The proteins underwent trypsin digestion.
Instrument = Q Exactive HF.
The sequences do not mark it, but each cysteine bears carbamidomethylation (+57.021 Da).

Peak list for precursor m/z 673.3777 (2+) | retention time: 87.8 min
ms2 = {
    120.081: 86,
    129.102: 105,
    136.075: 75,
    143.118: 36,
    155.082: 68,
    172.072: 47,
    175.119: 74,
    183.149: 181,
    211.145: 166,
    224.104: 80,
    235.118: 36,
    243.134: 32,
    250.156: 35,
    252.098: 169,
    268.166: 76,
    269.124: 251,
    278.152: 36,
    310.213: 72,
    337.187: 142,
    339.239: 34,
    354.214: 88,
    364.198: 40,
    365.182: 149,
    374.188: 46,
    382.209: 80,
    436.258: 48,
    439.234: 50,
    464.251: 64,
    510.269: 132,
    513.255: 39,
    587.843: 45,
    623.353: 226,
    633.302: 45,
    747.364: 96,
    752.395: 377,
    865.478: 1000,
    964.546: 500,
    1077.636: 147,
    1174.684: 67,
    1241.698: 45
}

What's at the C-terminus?
That is arginine (R).

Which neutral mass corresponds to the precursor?
(m/z − 1.00728) × 2 = 1344.741 Da.

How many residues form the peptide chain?
12 residues long.

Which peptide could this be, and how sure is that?
NGPLVLEIATYR
Estimated confidence: 0.99

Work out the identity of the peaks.
imm(Y) (136.075); GP internal (155.082); b2 (172.072); y1 (175.119); PL-CO internal (183.149); PL internal (211.145); LE internal (243.134); b3-NH3 (252.098); GPL internal (268.166); b3 (269.124); PLV internal (310.213); a4 (354.214); b4-H2O (364.198); b4-NH3 (365.182); b4 (382.209); y3 (439.234); b5-NH3 (464.251); y4 (510.269); y10^2 (587.843); y5 (623.353); y6 (752.395); y7 (865.478); y8 (964.546); y9 (1077.636); y10 (1174.684)

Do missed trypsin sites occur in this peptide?
None present.

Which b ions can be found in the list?
b2, b3 and b4.